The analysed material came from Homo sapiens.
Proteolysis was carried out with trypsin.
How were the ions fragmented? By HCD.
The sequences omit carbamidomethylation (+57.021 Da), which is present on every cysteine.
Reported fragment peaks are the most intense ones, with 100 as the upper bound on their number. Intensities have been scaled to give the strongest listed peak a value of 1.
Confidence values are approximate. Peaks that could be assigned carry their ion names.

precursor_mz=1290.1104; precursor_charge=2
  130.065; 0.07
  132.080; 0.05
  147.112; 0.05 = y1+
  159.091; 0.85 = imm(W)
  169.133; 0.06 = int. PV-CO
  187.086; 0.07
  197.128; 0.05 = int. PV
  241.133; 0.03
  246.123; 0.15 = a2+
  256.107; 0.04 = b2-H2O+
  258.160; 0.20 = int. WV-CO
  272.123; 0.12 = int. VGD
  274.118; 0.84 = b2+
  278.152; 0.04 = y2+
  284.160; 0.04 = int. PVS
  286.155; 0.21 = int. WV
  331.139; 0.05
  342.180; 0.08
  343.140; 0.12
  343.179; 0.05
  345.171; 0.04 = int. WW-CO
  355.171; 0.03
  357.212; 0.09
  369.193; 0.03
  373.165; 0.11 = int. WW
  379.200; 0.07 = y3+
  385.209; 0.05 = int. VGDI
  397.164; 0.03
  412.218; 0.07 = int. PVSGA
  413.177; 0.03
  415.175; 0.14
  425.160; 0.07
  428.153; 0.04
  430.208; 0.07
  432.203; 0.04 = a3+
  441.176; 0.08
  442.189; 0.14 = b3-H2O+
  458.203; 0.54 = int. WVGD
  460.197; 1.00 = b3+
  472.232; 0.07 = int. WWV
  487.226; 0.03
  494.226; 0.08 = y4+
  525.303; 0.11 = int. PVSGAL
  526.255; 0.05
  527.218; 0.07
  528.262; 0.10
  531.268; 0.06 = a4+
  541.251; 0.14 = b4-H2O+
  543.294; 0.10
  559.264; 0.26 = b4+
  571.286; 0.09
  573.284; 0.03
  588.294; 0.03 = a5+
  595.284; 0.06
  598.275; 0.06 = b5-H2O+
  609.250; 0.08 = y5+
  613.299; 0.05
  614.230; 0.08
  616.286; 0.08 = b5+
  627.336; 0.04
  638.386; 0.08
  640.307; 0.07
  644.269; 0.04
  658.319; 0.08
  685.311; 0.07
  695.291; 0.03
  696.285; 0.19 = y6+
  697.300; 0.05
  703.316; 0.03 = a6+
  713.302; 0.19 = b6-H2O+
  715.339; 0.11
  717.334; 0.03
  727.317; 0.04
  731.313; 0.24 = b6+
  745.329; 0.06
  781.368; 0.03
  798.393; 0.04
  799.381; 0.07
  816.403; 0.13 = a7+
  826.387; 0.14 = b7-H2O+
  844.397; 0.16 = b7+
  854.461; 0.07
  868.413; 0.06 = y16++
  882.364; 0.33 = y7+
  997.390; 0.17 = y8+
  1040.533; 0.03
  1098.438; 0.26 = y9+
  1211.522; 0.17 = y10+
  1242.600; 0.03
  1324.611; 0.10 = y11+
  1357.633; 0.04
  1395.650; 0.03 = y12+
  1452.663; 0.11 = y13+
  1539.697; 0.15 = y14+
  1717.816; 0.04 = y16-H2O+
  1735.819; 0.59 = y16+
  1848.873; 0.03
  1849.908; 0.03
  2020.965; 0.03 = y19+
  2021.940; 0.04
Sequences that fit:
1. SWWVGDIPVSGALLTDWSDDTMK [high, 99%]
Mods: none; Elemental formula: C117H171N27O37S; Calculated monoisotopic mass: 2578.2050 Da; Precursor mass error: +0.5 ppm; Matched intensity: 75%; Bond coverage: 20 of 22; Taxon: Homo sapiens; Residues whose order the peaks leave open: S1-W2, P8-V9